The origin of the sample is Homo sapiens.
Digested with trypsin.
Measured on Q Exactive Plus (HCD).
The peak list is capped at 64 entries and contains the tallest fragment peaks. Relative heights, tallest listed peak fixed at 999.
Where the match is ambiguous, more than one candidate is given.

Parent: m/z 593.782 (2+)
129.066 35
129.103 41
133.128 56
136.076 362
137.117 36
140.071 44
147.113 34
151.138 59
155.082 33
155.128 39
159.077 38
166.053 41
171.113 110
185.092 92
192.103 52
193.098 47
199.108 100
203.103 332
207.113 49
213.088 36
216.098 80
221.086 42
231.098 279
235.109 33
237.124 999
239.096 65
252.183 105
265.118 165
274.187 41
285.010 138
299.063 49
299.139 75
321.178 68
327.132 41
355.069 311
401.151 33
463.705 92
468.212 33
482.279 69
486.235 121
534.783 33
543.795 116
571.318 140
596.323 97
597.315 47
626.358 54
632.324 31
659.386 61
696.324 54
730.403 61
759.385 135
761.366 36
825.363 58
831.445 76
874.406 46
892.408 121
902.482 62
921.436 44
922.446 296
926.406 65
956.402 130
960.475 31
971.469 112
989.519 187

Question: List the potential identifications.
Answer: TYYYNTETK(+4.03)
Assignment confidence: 99%

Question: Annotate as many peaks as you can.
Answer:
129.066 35 unknown
129.103 41 unknown
133.128 56 y1-H2O
136.076 362 Imm-Y
137.117 36 unknown
140.071 44 unknown
147.113 34 unknown
151.138 59 y1
155.082 33 unknown
155.128 39 unknown
159.077 38 unknown
166.053 41 unknown
171.113 110 unknown
185.092 92 unknown
192.103 52 unknown
193.098 47 unknown
199.108 100 unknown
203.103 332 unknown
207.113 49 unknown
213.088 36 unknown
216.098 80 unknown
221.086 42 unknown
231.098 279 unknown
235.109 33 unknown
237.124 999 a2
239.096 65 unknown
252.183 105 y2
265.118 165 b2
274.187 41 unknown
285.010 138 unknown
299.063 49 unknown
299.139 75 unknown
321.178 68 unknown
327.132 41 unknown
355.069 311 unknown
401.151 33 unknown
463.705 92 unknown
468.212 33 unknown
482.279 69 y4
486.235 121 unknown
534.783 33 unknown
543.795 116 unknown
571.318 140 unknown
596.323 97 y5
597.315 47 unknown
626.358 54 unknown
632.324 31 unknown
659.386 61 unknown
696.324 54 unknown
730.403 61 unknown
759.385 135 y6
761.366 36 unknown
825.363 58 unknown
831.445 76 unknown
874.406 46 unknown
892.408 121 unknown
902.482 62 unknown
921.436 44 unknown
922.446 296 y7
926.406 65 unknown
956.402 130 unknown
960.475 31 unknown
971.469 112 unknown
989.519 187 unknown

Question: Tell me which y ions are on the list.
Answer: y1, y2, y4, y5, y6 and y7.

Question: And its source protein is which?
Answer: Pre-mRNA-processing factor 40 homolog A (PRPF40A, O75400), residues 156 to 164.

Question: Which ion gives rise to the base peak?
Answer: m/z 237.124 is a2: the first 2 residues (TY), charge 1+, minus CO.